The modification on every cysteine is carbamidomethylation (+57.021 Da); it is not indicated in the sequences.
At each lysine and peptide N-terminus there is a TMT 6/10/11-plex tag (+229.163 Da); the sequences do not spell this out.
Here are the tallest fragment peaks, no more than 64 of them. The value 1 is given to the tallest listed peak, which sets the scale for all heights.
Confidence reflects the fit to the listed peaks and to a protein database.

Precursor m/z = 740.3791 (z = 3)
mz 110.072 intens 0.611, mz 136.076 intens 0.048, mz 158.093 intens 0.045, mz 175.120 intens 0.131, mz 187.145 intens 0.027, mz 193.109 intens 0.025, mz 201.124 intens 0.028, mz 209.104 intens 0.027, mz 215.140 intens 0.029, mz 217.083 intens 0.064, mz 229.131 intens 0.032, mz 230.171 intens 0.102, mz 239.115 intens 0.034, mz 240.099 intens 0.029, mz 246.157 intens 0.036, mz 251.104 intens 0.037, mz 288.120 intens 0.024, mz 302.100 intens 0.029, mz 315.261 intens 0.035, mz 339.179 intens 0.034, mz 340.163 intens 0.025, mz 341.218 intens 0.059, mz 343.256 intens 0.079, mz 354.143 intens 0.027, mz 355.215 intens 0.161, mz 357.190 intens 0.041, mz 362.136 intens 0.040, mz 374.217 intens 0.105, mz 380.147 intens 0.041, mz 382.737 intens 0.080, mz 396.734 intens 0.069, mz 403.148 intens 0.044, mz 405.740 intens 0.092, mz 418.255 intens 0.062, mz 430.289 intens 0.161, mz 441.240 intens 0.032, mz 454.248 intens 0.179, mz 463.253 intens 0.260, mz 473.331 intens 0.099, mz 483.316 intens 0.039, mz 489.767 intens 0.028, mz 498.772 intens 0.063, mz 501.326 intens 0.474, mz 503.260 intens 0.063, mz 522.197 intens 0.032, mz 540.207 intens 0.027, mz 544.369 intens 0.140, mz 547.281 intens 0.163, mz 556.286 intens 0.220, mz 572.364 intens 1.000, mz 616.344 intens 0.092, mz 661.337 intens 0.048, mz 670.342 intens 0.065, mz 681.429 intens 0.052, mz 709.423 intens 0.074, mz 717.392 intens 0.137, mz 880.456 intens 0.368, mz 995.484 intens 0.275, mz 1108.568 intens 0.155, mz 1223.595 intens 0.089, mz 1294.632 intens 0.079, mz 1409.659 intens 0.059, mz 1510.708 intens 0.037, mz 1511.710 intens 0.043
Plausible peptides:
- LSAAHTDADIDYTLEQAR: 99%
Theoretical neutral mass: 2218.1069 Da | Precursor mass error: +3.9 ppm | Bonds covered: 17 of 17 | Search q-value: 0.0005 | Organism: Desulfitobacterium hafniense | Precursor neutral mass: 2218.115 Da | Termini: one end was not made by the enzyme
Marked peaks: imm. H at 110.072, imm. Y at 136.076, y1-NH3 at 158.093, y1 at 175.120, TL-CO internal at 187.145, AH internal at 209.104, TL internal at 215.140, TD internal at 217.083, y2-NH3 at 229.131, tag ion at 230.171, HT internal at 239.115, y2 at 246.157, TDA internal at 288.120, DAD internal at 302.100, a1 at 315.261, b1 at 343.256, HTD internal at 354.143, b5^2 at 355.215, y3-NH3 at 357.190, DYT-H2O internal at 362.136, y3 at 374.217, DYT internal at 380.147, b6-H2O^2 at 396.734, TDAD internal at 403.148, b6^2 at 405.740, b2 at 430.289, b7-H2O^2 at 454.248, b7^2 at 463.253, a3 at 473.331, b3-H2O at 483.316, b8-H2O^2 at 489.767, b8^2 at 498.772, b3 at 501.326, y4 at 503.260, a4 at 544.369, b9-H2O^2 at 547.281, b9^2 at 556.286, b4 at 572.364, y5 at 616.344, b11-H2O^2 at 661.337, b11^2 at 670.342, a5 at 681.429, b5 at 709.423, y6 at 717.392, y7 at 880.456, y8 at 995.484, y9 at 1108.568, y10 at 1223.595, y11 at 1294.632, y12 at 1409.659, y13 at 1510.708, y13+i at 1511.710

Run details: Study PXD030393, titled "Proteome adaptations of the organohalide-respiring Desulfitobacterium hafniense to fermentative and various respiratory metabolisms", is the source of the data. The sample is from Desulfitobacterium hafniense DCB-2. Peptides were produced with trypsin as the protease. The mass spectrometer used was Orbitrap Fusion Lumos, with HCD as the fragmentation method.